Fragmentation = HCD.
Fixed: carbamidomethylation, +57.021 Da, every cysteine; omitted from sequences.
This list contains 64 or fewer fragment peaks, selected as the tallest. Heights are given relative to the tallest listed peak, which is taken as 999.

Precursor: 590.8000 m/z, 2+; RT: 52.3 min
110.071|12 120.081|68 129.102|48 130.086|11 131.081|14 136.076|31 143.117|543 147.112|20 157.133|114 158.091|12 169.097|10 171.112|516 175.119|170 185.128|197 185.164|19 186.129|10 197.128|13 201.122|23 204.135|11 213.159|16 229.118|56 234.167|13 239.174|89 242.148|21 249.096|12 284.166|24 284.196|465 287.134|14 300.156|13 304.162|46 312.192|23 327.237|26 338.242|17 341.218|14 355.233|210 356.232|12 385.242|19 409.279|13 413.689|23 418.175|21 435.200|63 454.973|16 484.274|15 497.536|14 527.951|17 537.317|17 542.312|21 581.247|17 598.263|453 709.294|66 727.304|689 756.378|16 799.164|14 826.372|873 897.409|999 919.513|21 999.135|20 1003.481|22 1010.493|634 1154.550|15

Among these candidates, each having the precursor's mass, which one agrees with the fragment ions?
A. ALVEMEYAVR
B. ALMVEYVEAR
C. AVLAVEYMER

C (AVLAVEYMER). The matched b and y ions number 4 for A, 2 for B and 12 for C.

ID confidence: 0.90
Identified fragments:
175.119: y1
304.162: y2
435.200: y3
598.263: y4
727.304: y5
826.372: y6
413.689: y6^2+
897.409: y7
1010.493: y8
171.112: b2
284.196: b3
355.233: b4
158.091: y1-NH3
287.134: y2-NH3
418.175: y3-NH3
709.294: y5-H2O
143.117: a2
327.237: a4
157.133: int LA-CO
185.128: int LA
185.164: int VL-CO
201.122: int VE-CO
213.159: int VL
229.118: int VE
300.156: int AVE
136.076: Imm-Y
186.129: int LA iso1